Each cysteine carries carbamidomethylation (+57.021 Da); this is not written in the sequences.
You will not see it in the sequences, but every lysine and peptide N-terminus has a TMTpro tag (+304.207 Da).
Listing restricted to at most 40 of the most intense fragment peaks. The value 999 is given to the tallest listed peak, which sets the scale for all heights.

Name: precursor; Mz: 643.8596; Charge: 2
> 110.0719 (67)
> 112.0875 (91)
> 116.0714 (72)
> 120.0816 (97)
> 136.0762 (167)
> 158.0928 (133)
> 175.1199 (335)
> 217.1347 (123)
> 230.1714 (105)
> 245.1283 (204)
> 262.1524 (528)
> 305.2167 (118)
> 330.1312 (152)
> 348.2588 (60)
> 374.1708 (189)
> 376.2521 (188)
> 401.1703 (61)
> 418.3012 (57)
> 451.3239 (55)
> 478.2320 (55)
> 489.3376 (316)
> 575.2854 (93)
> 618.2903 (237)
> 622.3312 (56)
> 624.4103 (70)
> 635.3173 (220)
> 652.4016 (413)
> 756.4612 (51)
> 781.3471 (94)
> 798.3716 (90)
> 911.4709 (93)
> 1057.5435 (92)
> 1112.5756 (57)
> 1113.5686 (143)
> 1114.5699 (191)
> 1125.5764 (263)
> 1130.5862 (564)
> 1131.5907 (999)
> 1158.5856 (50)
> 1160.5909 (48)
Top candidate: ALYPFESR
P(correct): 99%
Not ruled out: none
PTMs: only the fixed ones
Calculated monoisotopic mass: 1285.6991 Da
Precursor mass error: +4.3 ppm
Explained intensity: 51%
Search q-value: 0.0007
Protein: Intersectin-1 (Itsn1, Q9Z0R4)
Location: 745-752
Taxon: Mus musculus
Precursor neutral mass: 1285.705 Da
Residues whose order the peaks leave open: P4-E6
Marked peaks: 262.1524: y2+, 652.4016: b3+, 175.1199: y1+, 489.3376: b2+, 618.2903: y5-NH3+, 635.3173: y5+, 245.1283: y2-NH3+, 374.1708: y3-NH3+, 376.2521: b1+, 136.0762: imm. Y, 158.0928: y1-NH3+, 305.2167: intact tag, 120.0816: imm. F, 781.3471: y6-NH3+, 911.4709: y7+, 112.0875: imm. R-NH3, 624.4103: a3+, 348.2588: a1+

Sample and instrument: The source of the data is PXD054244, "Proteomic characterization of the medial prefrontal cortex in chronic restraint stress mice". The biological source of the sample is Mus musculus. Experimental condition: material: medial prefrontal cortex. Digestion: trypsin. Spectrometer: Orbitrap Fusion Lumos.